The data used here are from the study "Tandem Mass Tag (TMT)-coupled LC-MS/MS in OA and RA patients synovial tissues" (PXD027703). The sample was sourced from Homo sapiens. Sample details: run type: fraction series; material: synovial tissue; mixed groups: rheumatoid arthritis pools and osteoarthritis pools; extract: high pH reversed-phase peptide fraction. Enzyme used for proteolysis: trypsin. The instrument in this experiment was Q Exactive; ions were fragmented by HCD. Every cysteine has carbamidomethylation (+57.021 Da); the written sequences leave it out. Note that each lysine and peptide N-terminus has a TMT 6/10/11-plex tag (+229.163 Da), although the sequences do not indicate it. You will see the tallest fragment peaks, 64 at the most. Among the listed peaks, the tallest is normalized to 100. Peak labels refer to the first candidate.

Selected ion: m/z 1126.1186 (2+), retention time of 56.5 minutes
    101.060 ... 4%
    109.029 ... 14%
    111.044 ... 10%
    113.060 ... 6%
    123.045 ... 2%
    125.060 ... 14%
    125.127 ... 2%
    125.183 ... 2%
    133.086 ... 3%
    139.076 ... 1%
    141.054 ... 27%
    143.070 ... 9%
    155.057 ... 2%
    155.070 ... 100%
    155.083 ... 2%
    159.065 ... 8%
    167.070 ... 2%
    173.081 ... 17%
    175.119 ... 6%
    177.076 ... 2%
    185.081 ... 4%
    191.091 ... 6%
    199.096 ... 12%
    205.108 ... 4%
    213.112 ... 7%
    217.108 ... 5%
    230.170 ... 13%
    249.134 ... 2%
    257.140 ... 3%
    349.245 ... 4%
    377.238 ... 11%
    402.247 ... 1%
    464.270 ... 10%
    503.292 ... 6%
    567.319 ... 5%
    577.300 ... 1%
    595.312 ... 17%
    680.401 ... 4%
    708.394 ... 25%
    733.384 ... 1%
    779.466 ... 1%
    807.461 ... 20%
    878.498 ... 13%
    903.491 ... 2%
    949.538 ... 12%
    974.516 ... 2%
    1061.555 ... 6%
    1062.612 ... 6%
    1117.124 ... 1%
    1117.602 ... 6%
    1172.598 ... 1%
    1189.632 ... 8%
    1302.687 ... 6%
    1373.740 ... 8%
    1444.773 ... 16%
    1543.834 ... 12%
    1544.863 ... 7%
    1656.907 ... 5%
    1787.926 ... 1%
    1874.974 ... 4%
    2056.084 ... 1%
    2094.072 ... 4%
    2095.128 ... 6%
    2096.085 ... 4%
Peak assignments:
m/z 175.119: y1
m/z 402.247: y3
m/z 503.292: y4
m/z 733.384: y6
m/z 903.491: y8
m/z 974.516: y9
m/z 1061.555: y10
m/z 1189.632: y11
m/z 1302.687: y12
m/z 1373.740: y13
m/z 1444.773: y14
m/z 1543.834: y15
m/z 1656.907: y16
m/z 1874.974: y18
m/z 377.238: b1
m/z 464.270: b2
m/z 595.312: b3
m/z 708.394: b4
m/z 807.461: b5
m/z 878.498: b6
m/z 949.538: b7
m/z 1062.612: b8
m/z 1172.598: y11-NH3
m/z 577.300: b3-H2O
m/z 349.245: a1
m/z 567.319: a3
m/z 680.401: a4
m/z 779.466: a5
m/z 1117.124: parent-H2O++
m/z 1117.602: parent-NH3++
m/z 230.170: cleaved tag
Candidate peptides:
1. FSMLVAAIQSAGLTETLNR (very high)
PTMs: only the fixed ones; Molecular formula: C96[13C]4H168N25[15N]O30S; Precursor error: -0.8 ppm; Bonds covered: 15 of 18; Protein match: Transforming growth factor-beta-induced protein ig-h3 (TGFBI, Q15582); Neutral mass: 2250.223 Da